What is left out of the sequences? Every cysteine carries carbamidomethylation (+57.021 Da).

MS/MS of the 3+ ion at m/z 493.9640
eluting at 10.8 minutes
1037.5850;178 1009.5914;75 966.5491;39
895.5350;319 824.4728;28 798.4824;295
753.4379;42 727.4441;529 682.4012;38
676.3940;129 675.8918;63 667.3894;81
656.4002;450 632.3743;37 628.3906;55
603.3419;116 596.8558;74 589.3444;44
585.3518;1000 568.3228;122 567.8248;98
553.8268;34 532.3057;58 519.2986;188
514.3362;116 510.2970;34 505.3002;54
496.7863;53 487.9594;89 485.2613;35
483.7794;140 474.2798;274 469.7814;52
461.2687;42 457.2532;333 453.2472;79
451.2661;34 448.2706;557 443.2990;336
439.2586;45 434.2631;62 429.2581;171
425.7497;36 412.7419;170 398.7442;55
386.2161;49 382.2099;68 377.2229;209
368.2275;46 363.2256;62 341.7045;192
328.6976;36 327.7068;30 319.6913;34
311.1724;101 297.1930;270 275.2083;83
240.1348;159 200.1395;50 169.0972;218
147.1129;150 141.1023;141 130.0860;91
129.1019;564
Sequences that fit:
1. RAASAKPAAAAAPAKK [99%]
Elemental formula: C64H114N22O18
Cleavages seen: 11 of 15
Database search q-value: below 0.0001
Protein match: Histone H1 (TGME49_315570, A0A125YI75)
Taxon: Toxoplasma gondii
Observed mass: 1478.870 Da
Ions assigned: [(129.1019, "y1-H2O"), (130.0860, "y1-NH3"), (141.1023, "int(PA-CO)"), (147.1129, "y1"), (169.0972, "int(PA)"), (200.1395, "int(AK)"), (240.1348, "int(PAA)"), (275.2083, "y2"), (297.1930, "int(AKP)"), (311.1724, "int(PAAA)"), (341.7045, "b7(2+)"), (368.2275, "int(AKPA)"), (377.2229, "b8(2+)"), (382.2099, "int(PAAAA)"), (386.2161, "b4"), (412.7419, "b9(2+)"), (429.2581, "a5"), (439.2586, "b10-H2O(2+)"), (443.2990, "y4"), (448.2706, "y10(2+)"), (453.2472, "int(PAAAAA)"), (457.2532, "b5"), (483.7794, "b11(2+)"), (487.9594, "prec-H2O(3+)"), (510.2970, "b12-H2O(2+)"), (514.3362, "y5"), (519.2986, "b12(2+)"), (567.8248, "b13(2+)"), (568.3228, "b6-NH3"), (585.3518, "b6"), (603.3419, "b14(2+)"), (667.3894, "b15(2+)"), (682.4012, "b7"), (727.4441, "y8"), (753.4379, "b8"), (798.4824, "y9"), (824.4728, "b9"), (895.5350, "y10"), (966.5491, "b11"), (1009.5914, "a12"), (1037.5850, "b12")]

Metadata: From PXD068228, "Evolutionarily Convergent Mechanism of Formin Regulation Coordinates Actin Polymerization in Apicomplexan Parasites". The sample was prepared from Toxoplasma gondii ME49. Recorded for this sample: strain: ME49; extract: in-gel tryptic digest. Enzymatic digestion was performed using trypsin. Spectra were acquired on Orbitrap Eclipse.